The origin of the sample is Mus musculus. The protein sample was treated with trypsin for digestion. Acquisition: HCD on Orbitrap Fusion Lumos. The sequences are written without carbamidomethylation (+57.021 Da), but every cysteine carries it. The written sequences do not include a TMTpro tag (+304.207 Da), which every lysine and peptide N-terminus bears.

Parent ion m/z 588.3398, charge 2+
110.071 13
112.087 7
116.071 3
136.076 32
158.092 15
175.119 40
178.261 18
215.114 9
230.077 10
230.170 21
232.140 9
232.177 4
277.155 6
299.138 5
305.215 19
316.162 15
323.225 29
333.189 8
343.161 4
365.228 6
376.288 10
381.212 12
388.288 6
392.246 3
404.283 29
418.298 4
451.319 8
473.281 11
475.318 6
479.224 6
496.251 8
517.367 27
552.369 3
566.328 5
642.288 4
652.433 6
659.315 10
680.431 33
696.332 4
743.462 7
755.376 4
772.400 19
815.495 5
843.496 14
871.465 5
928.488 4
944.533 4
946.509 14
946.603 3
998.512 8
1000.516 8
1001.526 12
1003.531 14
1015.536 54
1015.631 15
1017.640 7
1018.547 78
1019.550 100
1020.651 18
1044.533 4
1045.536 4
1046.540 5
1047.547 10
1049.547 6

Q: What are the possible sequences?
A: VLYYTGR
Posterior probability: 99%
Alternative assignments: nothing close

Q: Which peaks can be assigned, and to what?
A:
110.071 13 ?
112.087 7 imm. R-NH3
116.071 3 ?
136.076 32 imm. Y
158.092 15 y1-NH3
175.119 40 y1
178.261 18 ?
215.114 9 y2-NH3
230.077 10 ?
230.170 21 ?
232.140 9 y2
232.177 4 ?
277.155 6 ?
299.138 5 ?
305.215 19 tag ion
316.162 15 y3-NH3
323.225 29 ?
333.189 8 y3
343.161 4 ?
365.228 6 ?
376.288 10 a1
381.212 12 ?
388.288 6 ?
392.246 3 ?
404.283 29 b1
418.298 4 ?
451.319 8 ?
473.281 11 ?
475.318 6 ?
479.224 6 y4-NH3
496.251 8 y4
517.367 27 b2
552.369 3 ?
566.328 5 ?
642.288 4 y5-NH3
652.433 6 a3
659.315 10 y5
680.431 33 b3
696.332 4 ?
743.462 7 ?
755.376 4 y6-NH3
772.400 19 y6
815.495 5 a4
843.496 14 b4
871.465 5 ?
928.488 4 ?
944.533 4 ?
946.509 14 ?
946.603 3 ?
998.512 8 ?
1000.516 8 ?
1001.526 12 ?
1003.531 14 ?
1015.536 54 ?
1015.631 15 ?
1017.640 7 ?
1018.547 78 ?
1019.550 100 ?
1020.651 18 ?
1044.533 4 ?
1045.536 4 ?
1046.540 5 ?
1047.547 10 ?
1049.547 6 ?